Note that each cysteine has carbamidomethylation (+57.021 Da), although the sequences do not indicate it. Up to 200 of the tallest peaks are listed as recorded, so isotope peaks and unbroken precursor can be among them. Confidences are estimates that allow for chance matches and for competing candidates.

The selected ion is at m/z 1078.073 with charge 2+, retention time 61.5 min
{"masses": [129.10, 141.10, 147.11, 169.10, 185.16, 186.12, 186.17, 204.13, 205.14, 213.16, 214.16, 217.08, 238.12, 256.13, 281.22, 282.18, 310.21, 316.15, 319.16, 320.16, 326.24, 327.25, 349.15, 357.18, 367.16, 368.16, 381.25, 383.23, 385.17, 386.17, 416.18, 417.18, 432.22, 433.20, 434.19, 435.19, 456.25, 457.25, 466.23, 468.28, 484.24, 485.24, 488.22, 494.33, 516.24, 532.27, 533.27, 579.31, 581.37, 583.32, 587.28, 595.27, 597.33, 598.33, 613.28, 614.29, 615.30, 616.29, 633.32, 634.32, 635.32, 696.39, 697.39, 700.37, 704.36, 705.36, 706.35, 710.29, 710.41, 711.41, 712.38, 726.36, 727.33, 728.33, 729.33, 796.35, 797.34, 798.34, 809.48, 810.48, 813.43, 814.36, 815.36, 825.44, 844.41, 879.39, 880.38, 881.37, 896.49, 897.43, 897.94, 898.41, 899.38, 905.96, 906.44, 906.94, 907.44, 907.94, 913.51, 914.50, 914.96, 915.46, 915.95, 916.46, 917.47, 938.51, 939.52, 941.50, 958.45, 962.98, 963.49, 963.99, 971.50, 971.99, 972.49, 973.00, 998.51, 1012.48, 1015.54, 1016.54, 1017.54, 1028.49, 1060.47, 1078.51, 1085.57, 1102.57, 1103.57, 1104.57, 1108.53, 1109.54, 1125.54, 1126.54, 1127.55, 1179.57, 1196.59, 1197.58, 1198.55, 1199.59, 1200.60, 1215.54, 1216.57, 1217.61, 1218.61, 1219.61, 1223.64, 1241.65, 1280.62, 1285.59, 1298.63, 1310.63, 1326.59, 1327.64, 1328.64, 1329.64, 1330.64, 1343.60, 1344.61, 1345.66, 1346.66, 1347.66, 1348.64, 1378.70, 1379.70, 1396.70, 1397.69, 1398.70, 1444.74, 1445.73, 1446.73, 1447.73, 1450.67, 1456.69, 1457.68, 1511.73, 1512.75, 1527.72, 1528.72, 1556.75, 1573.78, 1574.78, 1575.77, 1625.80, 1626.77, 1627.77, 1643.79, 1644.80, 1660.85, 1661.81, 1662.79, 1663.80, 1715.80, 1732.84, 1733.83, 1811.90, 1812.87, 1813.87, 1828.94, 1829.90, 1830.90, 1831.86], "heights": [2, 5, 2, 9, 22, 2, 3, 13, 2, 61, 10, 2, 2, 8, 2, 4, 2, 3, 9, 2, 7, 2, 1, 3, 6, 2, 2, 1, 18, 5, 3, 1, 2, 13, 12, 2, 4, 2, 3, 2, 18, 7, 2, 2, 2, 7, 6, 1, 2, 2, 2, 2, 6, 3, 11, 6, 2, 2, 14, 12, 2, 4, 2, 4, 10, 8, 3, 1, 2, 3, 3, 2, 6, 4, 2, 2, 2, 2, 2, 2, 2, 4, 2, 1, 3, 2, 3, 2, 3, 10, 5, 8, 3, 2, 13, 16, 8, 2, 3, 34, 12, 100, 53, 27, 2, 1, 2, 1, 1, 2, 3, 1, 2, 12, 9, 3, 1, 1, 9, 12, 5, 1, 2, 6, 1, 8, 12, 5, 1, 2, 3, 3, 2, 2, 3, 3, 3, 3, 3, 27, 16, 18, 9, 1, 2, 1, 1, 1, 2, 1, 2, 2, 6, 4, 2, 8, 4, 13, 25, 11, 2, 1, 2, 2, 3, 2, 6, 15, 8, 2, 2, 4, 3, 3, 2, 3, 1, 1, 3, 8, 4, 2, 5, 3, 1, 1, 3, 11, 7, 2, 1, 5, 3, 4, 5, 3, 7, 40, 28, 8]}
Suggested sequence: VLIPASEVENSTPLATVNN[Deamidated]GK isolated at M+1 (prob. 0.30)
Observed mass: 2154.131 Da (M+1 peak)
Explained peaks: 129.10 [y1-H2O]; 147.11 [y1]; 185.16 [a2]; 186.12 [y2-H2O]; 186.17 [a2 M+1]; 204.13 [y2]; 205.14 [y2 M+1]; 213.16 [b2]; 214.16 [b2 M+1]; 238.12 [int PAS-H2O]; 256.13 [int PAS]; 282.18 [int IPA]; 316.15 [int SEV]; 319.16 [y3]; 320.16 [y3 M+1]; 326.24 [b3]; 327.25 [b3 M+1]; 383.23 [int TPLA]; 385.17 [int PASE]; 386.17 [int PASE M+1]; 416.18 [y4-NH3]; 417.18 [y4-NH3 M+1]; 433.20 [y4]; 484.24 [int PASEV]; 485.24 [int PASEV M+1]; 494.33 [b5]; 532.27 [y5]; 581.37 [b6]; 613.28 [int PASEVE]; 614.29 [int PASEVE M+1]; 616.29 [y6-NH3]; 633.32 [y6]; 704.36 [y7]; 710.41 [b7]; 711.41 [b7 M+1]; 809.48 [b8]; 896.49 [y9-H2O]; 905.96 [y18-H2O^2]; 906.44 [y18-NH3^2]; 906.94 [y18-NH3^2 M+1]; 907.44 [y18-NH3^2 M+2]; 907.94 [y18-NH3^2 M+3]; 914.50 [y9]; 914.96 [y18^2]; 915.46 [y18^2 M+1]; 938.51 [b9]; 939.52 [b9 M+1]; 962.98 [y19-NH3^2]; 963.49 [y19-NH3^2 M+1]; 963.99 [y19-NH3^2 M+2]; 971.50 [y19^2]; 998.51 [y10-NH3]; 1015.54 [y10]; 1016.54 [y10 M+1]; 1017.54 [y10 M+2]; 1102.57 [y11]; 1103.57 [y11 M+1]; 1104.57 [y11 M+2]; 1199.59 [y12-NH3]; 1200.60 [y12-NH3 M+1]; 1327.64 [y13-H2O]; 1328.64 [y13-NH3]; 1329.64 [y13-NH3 M+1]; 1330.64 [y13-NH3 M+2]; 1345.66 [y13]; 1346.66 [y13 M+1]; 1347.66 [y13 M+2]; 1444.74 [y14]; 1445.73 [y14 M+1]; 1446.73 [y14 M+2]; 1447.73 [y14 M+3]; 1556.75 [y15-NH3]; 1573.78 [y15]; 1574.78 [y15 M+1]; 1643.79 [y16-NH3]; 1644.80 [y16-NH3 M+1]

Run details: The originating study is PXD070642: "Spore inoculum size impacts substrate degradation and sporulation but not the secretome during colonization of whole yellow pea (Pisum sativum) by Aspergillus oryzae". The study's record names Lathyrus oleraceus and Aspergillus oryzae RIB40. Recorded for this sample: material: aqueous extract of colonized pea; time: 7 days; medium: whole yellow pea (solid-state fermentation). Protease used: trypsin. Mass spectrometer used: Orbitrap Exploris 480.